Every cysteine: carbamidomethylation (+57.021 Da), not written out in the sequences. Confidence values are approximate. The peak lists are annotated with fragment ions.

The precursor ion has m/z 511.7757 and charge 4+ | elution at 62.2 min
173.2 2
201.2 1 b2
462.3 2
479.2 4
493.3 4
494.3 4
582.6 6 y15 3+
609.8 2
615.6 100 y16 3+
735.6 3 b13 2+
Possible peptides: {"SLVDKEDEVKLNVIEGEK": 0.60, "another sequence or form": 0.40}

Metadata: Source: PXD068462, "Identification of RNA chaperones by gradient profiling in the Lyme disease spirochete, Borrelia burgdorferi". The sample is from Borreliella burgdorferi. Experimental condition: run type: fraction series; strain: B31-5A4; material: cell lysate; medium: BSK-II medium; extract: glycerol gradient 10-40% fraction; fraction: fraction 7. Peptides were produced with trypsin as the protease. Mass spectrometer LTQ Orbitrap Velos, fragmentation CID. MS2 resolution: low (0.5 m/z tolerance).